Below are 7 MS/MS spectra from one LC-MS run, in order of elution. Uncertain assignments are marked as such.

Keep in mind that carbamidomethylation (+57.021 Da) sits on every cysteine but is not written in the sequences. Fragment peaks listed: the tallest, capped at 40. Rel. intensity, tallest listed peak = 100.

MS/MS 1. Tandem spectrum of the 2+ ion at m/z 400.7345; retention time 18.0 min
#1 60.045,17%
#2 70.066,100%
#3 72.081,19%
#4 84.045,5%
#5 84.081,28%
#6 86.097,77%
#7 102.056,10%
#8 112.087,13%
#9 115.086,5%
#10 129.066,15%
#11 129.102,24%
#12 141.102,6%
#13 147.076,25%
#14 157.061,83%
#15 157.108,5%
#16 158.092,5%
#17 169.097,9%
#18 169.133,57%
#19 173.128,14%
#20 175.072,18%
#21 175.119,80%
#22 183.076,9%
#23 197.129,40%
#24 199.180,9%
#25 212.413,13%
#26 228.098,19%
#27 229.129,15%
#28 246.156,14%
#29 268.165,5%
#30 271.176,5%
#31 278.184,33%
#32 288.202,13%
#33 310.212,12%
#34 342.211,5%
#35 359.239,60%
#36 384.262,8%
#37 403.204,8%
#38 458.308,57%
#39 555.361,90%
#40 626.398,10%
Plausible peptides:
1. SSAPVIAR	very high
Explained intensity: 84%
Protein: Chitooligosaccharide deacetylase (SAMN04488557_2353, A0A1I7NIS2)
Assigned peaks:
#1 60.045,17% (a_1+)
#2 70.066,100% (imm(P))
#3 72.081,19% (imm(V))
#4 84.045,5% (?)
#5 84.081,28% (?)
#6 86.097,77% (imm(L/I))
#7 102.056,10% (?)
#8 112.087,13% (imm(R-NH3))
#9 115.086,5% (?)
#10 129.066,15% (?)
#11 129.102,24% (?)
#12 141.102,6% (int AP-CO)
#13 147.076,25% (a_2+)
#14 157.061,83% (b_2-H2O+)
#15 157.108,5% (y_1-H2O+)
#16 158.092,5% (y_1-NH3+)
#17 169.097,9% (int AP)
#18 169.133,57% (int PV-CO)
#19 173.128,14% (?)
#20 175.072,18% (b_2+)
#21 175.119,80% (y_1+)
#22 183.076,9% (?)
#23 197.129,40% (int PV)
#24 199.180,9% (?)
#25 212.413,13% (?)
#26 228.098,19% (b_3-H2O+)
#27 229.129,15% (y_2-NH3+)
#28 246.156,14% (y_2+)
#29 268.165,5% (int APV)
#30 271.176,5% (?)
#31 278.184,33% (y_5++)
#32 288.202,13% (?)
#33 310.212,12% (int PVI)
#34 342.211,5% (y_3-NH3+)
#35 359.239,60% (y_3+)
#36 384.262,8% (?)
#37 403.204,8% (?)
#38 458.308,57% (y_4+)
#39 555.361,90% (y_5+)
#40 626.398,10% (y_6+)

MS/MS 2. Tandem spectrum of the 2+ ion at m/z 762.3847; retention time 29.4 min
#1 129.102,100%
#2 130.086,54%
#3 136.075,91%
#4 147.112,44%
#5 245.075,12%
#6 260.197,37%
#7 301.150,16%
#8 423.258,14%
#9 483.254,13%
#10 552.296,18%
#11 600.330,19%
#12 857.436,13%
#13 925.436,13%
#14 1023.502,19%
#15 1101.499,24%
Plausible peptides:
1. KGETVVDQDEYIK	high
Explained intensity: 84%
Protein: Beta-ketothiolase (HYPDE_37618, N0BGD4)
Assigned peaks:
#1 129.102,100% (y_1-H2O+)
#2 130.086,54% (y_1-NH3+)
#3 136.075,91% (imm(Y))
#4 147.112,44% (y_1+)
#5 245.075,12% (int DE)
#6 260.197,37% (y_2+)
#7 301.150,16% (?)
#8 423.258,14% (y_3+)
#9 483.254,13% (?)
#10 552.296,18% (y_4+)
#11 600.330,19% (?)
#12 857.436,13% (b_8+)
#13 925.436,13% (?)
#14 1023.502,19% (?)
#15 1101.499,24% (b_10+)

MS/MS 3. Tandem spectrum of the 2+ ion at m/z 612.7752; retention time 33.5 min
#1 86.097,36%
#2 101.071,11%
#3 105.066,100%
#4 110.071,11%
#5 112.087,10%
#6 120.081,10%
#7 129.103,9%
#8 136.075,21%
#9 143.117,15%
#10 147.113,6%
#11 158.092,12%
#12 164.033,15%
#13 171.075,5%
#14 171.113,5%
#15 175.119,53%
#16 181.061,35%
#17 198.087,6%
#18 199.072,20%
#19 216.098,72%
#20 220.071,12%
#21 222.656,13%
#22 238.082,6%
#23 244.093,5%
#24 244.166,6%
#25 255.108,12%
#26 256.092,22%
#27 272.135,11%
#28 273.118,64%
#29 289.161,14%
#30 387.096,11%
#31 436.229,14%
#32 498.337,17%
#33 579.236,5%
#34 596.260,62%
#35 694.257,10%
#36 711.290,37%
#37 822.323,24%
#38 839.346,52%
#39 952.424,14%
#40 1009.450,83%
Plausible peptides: unassigned

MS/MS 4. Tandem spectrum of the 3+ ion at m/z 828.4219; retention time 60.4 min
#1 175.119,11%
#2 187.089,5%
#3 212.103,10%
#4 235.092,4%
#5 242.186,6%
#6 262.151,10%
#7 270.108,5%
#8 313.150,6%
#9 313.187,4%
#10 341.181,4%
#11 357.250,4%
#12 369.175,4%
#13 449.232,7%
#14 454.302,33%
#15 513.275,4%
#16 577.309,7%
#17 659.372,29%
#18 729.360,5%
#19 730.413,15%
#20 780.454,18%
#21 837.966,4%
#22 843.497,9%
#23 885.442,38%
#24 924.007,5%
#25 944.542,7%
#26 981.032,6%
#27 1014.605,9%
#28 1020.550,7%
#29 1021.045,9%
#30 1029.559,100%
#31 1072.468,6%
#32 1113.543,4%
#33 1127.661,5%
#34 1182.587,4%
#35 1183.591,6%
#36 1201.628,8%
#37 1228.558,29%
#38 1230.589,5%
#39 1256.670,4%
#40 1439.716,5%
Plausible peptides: unassigned

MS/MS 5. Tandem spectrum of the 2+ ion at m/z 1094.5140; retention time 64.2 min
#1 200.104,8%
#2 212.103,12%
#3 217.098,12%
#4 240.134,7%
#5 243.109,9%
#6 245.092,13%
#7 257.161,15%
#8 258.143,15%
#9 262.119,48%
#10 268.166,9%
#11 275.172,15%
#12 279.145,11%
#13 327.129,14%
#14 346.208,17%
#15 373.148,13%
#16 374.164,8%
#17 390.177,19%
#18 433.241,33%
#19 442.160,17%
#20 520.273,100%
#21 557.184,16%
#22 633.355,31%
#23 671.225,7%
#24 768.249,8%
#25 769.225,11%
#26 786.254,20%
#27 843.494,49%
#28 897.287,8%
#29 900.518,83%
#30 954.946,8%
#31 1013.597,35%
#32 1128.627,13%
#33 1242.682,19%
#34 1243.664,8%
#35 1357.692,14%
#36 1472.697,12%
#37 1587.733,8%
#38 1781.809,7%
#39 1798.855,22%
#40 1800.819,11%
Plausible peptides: unassigned

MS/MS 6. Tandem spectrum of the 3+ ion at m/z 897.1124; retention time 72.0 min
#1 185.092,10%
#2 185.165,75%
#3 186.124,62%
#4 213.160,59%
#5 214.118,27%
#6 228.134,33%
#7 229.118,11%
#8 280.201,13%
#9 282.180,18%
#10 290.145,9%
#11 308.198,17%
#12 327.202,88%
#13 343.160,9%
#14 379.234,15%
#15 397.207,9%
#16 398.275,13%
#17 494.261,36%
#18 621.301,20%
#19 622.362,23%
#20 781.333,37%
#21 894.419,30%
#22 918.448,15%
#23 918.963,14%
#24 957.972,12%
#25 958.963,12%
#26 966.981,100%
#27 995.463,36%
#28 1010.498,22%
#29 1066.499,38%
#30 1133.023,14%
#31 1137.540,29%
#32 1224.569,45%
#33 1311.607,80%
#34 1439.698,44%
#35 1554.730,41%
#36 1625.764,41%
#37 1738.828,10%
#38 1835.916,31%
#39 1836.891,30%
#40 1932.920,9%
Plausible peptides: not identified

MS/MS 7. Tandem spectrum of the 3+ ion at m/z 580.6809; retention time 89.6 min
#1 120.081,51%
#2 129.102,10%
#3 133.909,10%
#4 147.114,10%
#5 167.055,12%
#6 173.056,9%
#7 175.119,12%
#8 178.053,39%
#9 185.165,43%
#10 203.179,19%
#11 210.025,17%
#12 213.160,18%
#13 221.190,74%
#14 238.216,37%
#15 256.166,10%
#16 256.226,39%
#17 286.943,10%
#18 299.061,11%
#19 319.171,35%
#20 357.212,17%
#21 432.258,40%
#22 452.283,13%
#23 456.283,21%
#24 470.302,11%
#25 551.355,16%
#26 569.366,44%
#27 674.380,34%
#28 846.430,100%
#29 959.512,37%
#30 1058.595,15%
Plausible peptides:
1. IVTAALLVIGDEILSGR	very high
Explained intensity: 56%
Protein: Molybdenum cofactor synthesis domain-containing protein (SAMN04488557_1942, A0A1I7NFH2)
Assigned peaks:
#1 120.081,51% (?)
#2 129.102,10% (?)
#3 133.909,10% (?)
#4 147.114,10% (?)
#5 167.055,12% (?)
#6 173.056,9% (int GD)
#7 175.119,12% (y_1+)
#8 178.053,39% (?)
#9 185.165,43% (a_2+)
#10 203.179,19% (?)
#11 210.025,17% (?)
#12 213.160,18% (b_2+)
#13 221.190,74% (?)
#14 238.216,37% (?)
#15 256.166,10% (int AAL)
#16 256.226,39% (?)
#17 286.943,10% (?)
#18 299.061,11% (?)
#19 319.171,35% (y_3+)
#20 357.212,17% (int TAAL)
#21 432.258,40% (y_4+)
#22 452.283,13% (?)
#23 456.283,21% (b_5+)
#24 470.302,11% (?)
#25 551.355,16% (b_6-H2O+)
#26 569.366,44% (b_6+)
#27 674.380,34% (y_6+)
#28 846.430,100% (y_8+)
#29 959.512,37% (y_9+)
#30 1058.595,15% (y_10+)

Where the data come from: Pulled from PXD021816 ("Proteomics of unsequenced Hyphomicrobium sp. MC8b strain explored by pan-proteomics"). The analysed material came from Hyphomicrobium sp. MC8b. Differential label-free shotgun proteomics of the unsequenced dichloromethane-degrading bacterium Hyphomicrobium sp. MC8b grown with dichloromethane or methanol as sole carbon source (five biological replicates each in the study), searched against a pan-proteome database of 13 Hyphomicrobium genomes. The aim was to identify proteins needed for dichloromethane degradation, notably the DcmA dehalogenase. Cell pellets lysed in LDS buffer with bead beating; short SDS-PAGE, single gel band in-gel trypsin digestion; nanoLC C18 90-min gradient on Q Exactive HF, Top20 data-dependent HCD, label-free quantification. The sample: strain: MC8b; material: cells; medium: mineral minimal medium; time: exponential phase; genome: PRJEB40967. Digestion enzyme: trypsin. Instrument of acquisition: Q Exactive HF.